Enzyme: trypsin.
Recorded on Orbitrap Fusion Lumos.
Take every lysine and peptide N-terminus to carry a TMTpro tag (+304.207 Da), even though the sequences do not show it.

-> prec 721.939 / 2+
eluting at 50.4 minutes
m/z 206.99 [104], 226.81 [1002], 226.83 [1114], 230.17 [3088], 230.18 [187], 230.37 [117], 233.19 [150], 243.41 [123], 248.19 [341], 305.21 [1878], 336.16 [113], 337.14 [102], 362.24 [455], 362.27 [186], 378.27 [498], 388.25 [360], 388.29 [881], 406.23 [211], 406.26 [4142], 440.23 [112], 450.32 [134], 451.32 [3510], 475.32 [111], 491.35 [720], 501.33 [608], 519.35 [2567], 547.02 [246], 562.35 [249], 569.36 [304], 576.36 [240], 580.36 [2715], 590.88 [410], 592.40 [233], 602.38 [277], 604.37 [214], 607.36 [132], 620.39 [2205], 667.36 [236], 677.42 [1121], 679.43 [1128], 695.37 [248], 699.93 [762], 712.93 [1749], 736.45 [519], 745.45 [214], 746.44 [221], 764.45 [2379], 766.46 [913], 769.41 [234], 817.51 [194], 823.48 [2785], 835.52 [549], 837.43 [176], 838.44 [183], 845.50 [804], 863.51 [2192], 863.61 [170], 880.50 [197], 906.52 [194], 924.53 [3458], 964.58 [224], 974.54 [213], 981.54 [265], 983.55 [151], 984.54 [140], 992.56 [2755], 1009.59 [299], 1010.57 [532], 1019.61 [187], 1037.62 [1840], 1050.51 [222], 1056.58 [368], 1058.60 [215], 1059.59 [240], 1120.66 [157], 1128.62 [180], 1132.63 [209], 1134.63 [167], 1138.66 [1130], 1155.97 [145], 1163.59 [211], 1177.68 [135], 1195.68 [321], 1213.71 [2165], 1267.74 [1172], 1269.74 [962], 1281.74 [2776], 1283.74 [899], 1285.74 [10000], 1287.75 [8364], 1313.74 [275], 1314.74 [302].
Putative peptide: TITGSVEK, confident, 99%
Elemental formula: C51[13C]14H113N11[15N]4O20; Explained intensity: 48%; Cleavages seen: 7 of 7; Precursor neutral mass: 1441.863 Da; Order not shown by the fragments: none
Labelled peaks: 305.21 = tag ion; 378.27 = a1; 406.26 = b1; 451.32 = y1; 491.35 = a2; 501.33 = b2-H2O; 519.35 = b2; 562.35 = y2-H2O; 580.36 = y2; 592.40 = a3; 602.38 = b3-H2O; 620.39 = b3; 677.42 = b4; 679.43 = y3; 712.93 = parent-H2O++; 736.45 = a5; 746.44 = b5-H2O; 764.45 = b5; 766.46 = y4; 823.48 = y5; 835.52 = a6; 845.50 = b6-H2O; 863.51 = b6; 906.52 = y6-H2O; 924.53 = y6; 974.54 = b7-H2O; 992.56 = b7; 1019.61 = y7-H2O; 1037.62 = y7